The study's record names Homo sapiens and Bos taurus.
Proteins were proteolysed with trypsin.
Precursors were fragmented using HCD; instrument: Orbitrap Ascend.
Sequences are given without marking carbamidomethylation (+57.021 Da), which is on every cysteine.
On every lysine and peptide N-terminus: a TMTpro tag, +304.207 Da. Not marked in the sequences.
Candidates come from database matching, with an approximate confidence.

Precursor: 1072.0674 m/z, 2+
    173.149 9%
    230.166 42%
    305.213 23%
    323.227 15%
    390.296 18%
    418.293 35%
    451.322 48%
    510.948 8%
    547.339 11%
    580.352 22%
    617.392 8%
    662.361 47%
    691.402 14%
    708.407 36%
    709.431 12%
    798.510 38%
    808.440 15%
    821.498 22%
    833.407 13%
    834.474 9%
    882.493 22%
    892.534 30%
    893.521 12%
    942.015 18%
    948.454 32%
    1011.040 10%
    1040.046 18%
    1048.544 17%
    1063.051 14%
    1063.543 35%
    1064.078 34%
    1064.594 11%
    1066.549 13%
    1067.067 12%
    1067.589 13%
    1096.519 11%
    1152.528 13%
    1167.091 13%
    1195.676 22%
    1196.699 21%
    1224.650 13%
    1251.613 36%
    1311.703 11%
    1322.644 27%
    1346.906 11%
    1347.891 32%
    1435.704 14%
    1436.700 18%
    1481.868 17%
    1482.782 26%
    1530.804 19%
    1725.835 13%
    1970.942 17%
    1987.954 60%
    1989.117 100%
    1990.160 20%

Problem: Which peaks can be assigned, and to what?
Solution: y1+ +K at 451.322; y2+ +E at 580.352; y3+ +Q at 708.407; y4+ +I at 821.498; y5+ +A at 892.534; y8+ +FGV at 1195.676; y13+ at 1725.835; b1+ +I at 418.293; b2+ +E at 547.339; b3+ +D at 662.361; b6+ +GND at 948.454; b8+ +FG at 1152.528; b9+ +V at 1251.613; b10+ +A at 1322.644; b11+ +I at 1435.704; y3-NH3+ at 691.402; a1+ at 390.296; parent-H2O++ at 1063.051; parent-NH3++ at 1063.543; tag ion at 305.213; b11+ iso1 at 1436.700

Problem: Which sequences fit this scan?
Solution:
- IEDGNDFGVAIQEK [99%]